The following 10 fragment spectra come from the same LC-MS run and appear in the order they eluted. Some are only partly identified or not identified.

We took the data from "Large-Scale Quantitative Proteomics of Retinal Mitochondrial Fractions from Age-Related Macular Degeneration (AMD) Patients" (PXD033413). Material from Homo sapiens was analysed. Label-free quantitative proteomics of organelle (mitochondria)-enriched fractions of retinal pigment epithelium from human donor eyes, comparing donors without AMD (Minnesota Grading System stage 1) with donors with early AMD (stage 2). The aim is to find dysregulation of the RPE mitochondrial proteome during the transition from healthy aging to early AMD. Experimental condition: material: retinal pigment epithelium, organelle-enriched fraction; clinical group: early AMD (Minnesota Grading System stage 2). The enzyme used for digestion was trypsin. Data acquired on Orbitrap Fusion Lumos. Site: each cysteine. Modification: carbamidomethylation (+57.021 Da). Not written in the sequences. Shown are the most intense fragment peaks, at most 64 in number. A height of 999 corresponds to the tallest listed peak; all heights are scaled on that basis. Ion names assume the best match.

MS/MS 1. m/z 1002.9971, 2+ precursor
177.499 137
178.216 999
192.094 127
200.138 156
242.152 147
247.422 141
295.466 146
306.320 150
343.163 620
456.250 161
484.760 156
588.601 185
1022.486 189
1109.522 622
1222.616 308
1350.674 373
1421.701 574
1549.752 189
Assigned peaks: y8+ at 1022.486 | y9+ at 1109.522 | y10+ at 1222.616 | y11+ at 1350.674 | y12+ at 1421.701 | y13+ at 1549.752 | b3+ at 343.163 | b4+ at 456.250 | QL internal at 242.152
Proposed peptide: VDQLQAQLSTQEKEMEK (prob. 90%)
Molecular formula: C83H141N23O32S | Precursor mass error: -1.9 ppm | Explained intensity: 59% | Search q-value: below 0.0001 | Organism: Homo sapiens | Precursor neutral mass: 2003.980 Da | Order taken from the database: V1-Q3, T10-K17

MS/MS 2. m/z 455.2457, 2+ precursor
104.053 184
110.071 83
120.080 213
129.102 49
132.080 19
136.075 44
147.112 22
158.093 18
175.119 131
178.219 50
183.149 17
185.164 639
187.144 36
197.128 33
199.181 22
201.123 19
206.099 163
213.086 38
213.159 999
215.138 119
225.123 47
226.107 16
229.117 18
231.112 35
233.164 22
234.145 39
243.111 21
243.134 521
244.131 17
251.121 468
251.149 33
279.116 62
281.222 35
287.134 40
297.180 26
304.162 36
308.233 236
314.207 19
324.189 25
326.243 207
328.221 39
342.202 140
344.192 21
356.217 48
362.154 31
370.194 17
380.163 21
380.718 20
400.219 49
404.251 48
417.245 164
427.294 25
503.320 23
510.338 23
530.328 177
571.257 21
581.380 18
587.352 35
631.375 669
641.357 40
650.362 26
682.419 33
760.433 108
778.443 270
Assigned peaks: y1+ at 175.119 | y2+ at 304.162 | y3+ at 417.245 | y4+ at 530.328 | y5+ at 631.375 | y6+ at 778.443 | b2+ at 279.116 | b3+ at 380.163 | y1-NH3+ at 158.093 | y2-NH3+ at 287.134 | y3-NH3+ at 400.219 | y6-H2O+ at 760.433 | y6-H2O++ at 380.718 | b3-H2O+ at 362.154 | a2+ at 251.121 | TIL internal at 328.221 | ILE internal at 356.217 | imm. M at 104.053 | imm. F at 120.080
Proposed peptide: MFTILER (prob. 99%)
Molecular formula: C41H68N10O11S | Precursor mass error: -2.3 ppm | Explained intensity: 40% | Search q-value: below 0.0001 | Organism: Homo sapiens | Precursor neutral mass: 908.477 Da | Order taken from the database: none

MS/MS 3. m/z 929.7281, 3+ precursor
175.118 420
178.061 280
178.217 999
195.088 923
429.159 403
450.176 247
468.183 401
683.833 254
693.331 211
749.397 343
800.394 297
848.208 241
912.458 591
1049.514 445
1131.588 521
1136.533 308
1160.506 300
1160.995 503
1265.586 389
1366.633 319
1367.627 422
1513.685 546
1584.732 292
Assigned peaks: y1+ at 175.118 | y6+ at 749.397 | y7+ at 912.458 | y8+ at 1049.514 | y9+ at 1136.533 | y10+ at 1265.586 | y11+ at 1366.633 | y11++ at 683.833 | y12+ at 1513.685 | y13+ at 1584.732 | y19++ at 1160.506 | b2+ at 195.088 | b5+ at 468.183 | b5-H2O+ at 450.176 | PESD internal at 429.159 | y11+ 13C at 1367.627
Proposed peptide: GHDGTPESDCFAFTESHYNAELFR (prob. 90%)
Molecular formula: C121H167N33O42S | Precursor mass error: -1.5 ppm | Explained intensity: 68% | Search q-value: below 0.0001 | Organism: Homo sapiens | Precursor neutral mass: 2786.162 Da | Order taken from the database: G1-H2, D3-T5, P6-F11, N19-F23

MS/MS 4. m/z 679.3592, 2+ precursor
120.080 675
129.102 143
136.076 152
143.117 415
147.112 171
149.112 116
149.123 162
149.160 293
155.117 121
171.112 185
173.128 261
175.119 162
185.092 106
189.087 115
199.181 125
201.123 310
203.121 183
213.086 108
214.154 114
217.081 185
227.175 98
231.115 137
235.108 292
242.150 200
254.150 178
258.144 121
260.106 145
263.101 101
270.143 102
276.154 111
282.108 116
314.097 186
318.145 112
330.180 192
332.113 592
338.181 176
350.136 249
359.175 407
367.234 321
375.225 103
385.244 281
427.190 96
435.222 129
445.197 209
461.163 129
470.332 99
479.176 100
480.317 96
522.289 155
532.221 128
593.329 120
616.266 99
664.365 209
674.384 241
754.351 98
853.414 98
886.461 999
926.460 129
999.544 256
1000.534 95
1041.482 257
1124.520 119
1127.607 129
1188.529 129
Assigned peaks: y1+ at 175.119 | y6+ at 674.384 | y8+ at 886.461 | y9+ at 999.544 | y10+ at 1127.607 | b2+ at 231.115 | b3+ at 359.175 | y8-NH3++ at 435.222 | b7-NH3+ at 754.351 | a2+ at 203.121 | SGL internal at 258.144
Proposed peptide: VMQLPDSGLEIR (prob. 90%)
Molecular formula: C58H100N16O19S | Precursor mass error: -2.4 ppm | Explained intensity: 23% | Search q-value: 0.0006 | Precursor neutral mass: 1356.704 Da | Order taken from the database: V1-M2, P5-D6, S7-I11
Further peaks fit a co-eluting peptide: AVM[Oxidation]DDFAAFVEK (2+), giving y1+ at 147.112 | b2+ at 171.112 | y2+ at 276.154 | b3+ at 318.145 | y3+ at 375.225 | y4+ at 522.289 | y5+ at 593.329 | y6+ at 664.365 | y8+ at 926.460 | y9+ at 1041.482 | y10+ at 1188.529

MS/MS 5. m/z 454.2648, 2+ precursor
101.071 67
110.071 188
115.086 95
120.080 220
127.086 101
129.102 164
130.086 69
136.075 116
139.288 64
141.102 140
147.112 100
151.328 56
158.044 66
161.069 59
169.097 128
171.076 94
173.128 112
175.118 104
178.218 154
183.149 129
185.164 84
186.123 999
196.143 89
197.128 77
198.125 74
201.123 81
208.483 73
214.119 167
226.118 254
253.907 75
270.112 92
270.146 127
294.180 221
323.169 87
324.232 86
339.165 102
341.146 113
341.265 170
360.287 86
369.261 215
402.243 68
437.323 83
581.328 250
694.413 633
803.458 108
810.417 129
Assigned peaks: y1+ at 147.112 | y2+ at 294.180 | y5+ at 581.328 | y6+ at 694.413 | b2+ at 214.119 | y1-H2O+ at 129.102 | y1-NH3+ at 130.086 | a2+ at 186.123 | imm. F at 120.080
Proposed peptide: NVLSSIFK (prob. 95%)
Molecular formula: C42H70N10O12 | Precursor mass error: -2.7 ppm | Explained intensity: 42% | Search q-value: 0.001 | Organism: Homo sapiens | Precursor neutral mass: 906.515 Da | Order taken from the database: N1-V2, S4-I6

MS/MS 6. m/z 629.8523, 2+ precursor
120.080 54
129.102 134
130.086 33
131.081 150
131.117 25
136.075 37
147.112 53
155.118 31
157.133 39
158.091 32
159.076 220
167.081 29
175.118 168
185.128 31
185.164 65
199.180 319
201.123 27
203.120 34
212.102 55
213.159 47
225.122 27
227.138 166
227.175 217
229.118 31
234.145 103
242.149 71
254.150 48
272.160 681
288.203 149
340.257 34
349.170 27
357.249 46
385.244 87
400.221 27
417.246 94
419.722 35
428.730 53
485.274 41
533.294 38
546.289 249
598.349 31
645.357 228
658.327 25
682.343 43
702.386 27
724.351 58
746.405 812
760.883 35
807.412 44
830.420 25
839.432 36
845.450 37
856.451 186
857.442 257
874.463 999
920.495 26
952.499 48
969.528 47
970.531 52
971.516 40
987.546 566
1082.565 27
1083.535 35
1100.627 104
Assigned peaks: y1+ at 175.118 | y2+ at 288.203 | y3+ at 417.246 | y4+ at 546.289 | y5+ at 645.357 | y6+ at 746.405 | y7+ at 874.463 | y8+ at 987.546 | y9+ at 1100.627 | b2+ at 159.076 | b3+ at 272.160 | b4+ at 385.244 | y1-NH3+ at 158.091 | y3-NH3+ at 400.221 | y7-H2O+ at 856.451 | y7-NH3+ at 857.442 | y7-H2O++ at 428.730 | y8-H2O+ at 969.528 | y8-H2O++ at 485.274 | b3-H2O+ at 254.150 | a2+ at 131.081 | a4+ at 357.249 | AL-CO internal at 157.133 | AL internal at 185.128 | LL-CO internal at 199.180 | TV internal at 201.123 | LL internal at 227.175 | VE internal at 229.118 | LQ internal at 242.149 | y8-H2O+ 13C at 970.531
Proposed peptide: SALLQTVEELR (prob. 99%)
Molecular formula: C54H95N15O19 | Precursor mass error: -2.2 ppm | Explained intensity: 79% | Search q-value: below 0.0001 | Organism: Homo sapiens | Precursor neutral mass: 1257.690 Da | Order taken from the database: S1-A2

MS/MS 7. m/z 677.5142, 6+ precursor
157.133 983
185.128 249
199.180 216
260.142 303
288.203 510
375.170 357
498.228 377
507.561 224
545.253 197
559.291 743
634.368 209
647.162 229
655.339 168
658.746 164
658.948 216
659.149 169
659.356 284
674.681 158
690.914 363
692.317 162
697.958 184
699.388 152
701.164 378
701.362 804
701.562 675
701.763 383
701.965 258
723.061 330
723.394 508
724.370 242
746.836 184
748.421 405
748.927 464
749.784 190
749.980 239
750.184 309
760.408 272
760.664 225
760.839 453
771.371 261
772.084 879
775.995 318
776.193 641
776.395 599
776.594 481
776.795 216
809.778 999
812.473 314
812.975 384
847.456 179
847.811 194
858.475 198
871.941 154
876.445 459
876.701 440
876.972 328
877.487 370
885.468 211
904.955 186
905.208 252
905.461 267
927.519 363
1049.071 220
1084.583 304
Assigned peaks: y2+ at 288.203 | y7+ at 885.468 | y10++ at 634.368 | y11++ at 690.914 | y12++ at 748.421 | y13++ at 812.473 | y15++ at 927.519 | y17+++ at 699.388 | y18+++ at 723.061 | y19+++ at 772.084 | y20+++ at 809.778 | b2+ at 185.128 | b5+ at 559.291 | b7+ at 771.371 | b13++ at 760.839 | b13+++ at 507.561 | b14+++ at 545.253 | a2+ at 157.133 | p-NH3^6 at 674.681 | MKD internal at 375.170 | y18+++ 13C at 723.394 | y12++ 13C at 748.927 | y13++ 13C at 812.975
Proposed peptide: AIMKDPDDHTVCHLLFANQTEKDILLRPELEELR (prob. 90%)
Molecular formula: C177H287N49O56S2 | Precursor mass error: -3.5 ppm | Explained intensity: 44% | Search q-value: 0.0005 | Organism: Homo sapiens | Precursor neutral mass: 4059.042 Da | Order taken from the database: A1-I2, M3-D5, P6-D7, D8-H13, N18-Q19, T20-E21, L25-R27, P28-E32, L33-R34

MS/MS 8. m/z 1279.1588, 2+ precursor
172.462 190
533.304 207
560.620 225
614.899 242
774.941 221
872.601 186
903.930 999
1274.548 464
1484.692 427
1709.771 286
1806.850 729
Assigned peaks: y14+ at 1274.548 | y16+ at 1484.692 | y20+ at 1806.850 | y20++ at 903.930 | PLPPGA internal at 533.304
Proposed peptide: LGLLGSPLPPGAPLPGPGSGSGSACGQR (prob. 60%)
Precursor neutral mass: 2556.303 Da

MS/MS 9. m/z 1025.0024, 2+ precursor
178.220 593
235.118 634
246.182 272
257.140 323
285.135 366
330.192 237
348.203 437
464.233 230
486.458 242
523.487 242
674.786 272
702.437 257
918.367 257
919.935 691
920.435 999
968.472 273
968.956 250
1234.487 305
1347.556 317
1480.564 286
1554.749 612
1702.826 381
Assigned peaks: y2+ at 246.182 | y6+ at 702.437 | y13+ at 1554.749 | y15++ at 919.935 | y16++ at 968.472 | b3+ at 348.203 | b11+ at 1347.556 | b3-H2O+ at 330.192 | y15++ 13C at 920.435
Proposed peptide: IPHFGYCDEIDLTELVK (prob. 90%)
Molecular formula: C93H141N21O29S | Precursor mass error: -1.1 ppm | Explained intensity: 48% | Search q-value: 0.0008 | Organism: Homo sapiens | Precursor neutral mass: 2047.990 Da | Order taken from the database: G5-D11, L12-L15, V16-K17

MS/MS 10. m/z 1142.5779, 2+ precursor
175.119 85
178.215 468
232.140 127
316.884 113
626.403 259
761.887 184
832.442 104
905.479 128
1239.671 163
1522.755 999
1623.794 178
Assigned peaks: y1+ at 175.119 | y2+ at 232.140 | y6+ at 626.403 | y14+ at 1522.755 | y14++ at 761.887 | y15+ at 1623.794
Proposed peptide: ELFASLTPWACGSHTPLLAGR (prob. 90%)
Molecular formula: C103H158N28O29S | Precursor mass error: -2.5 ppm | Explained intensity: 65% | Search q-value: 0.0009 | Organism: Homo sapiens | Precursor neutral mass: 2283.141 Da | Order taken from the database: E1-L6, P8-T15, P16-A19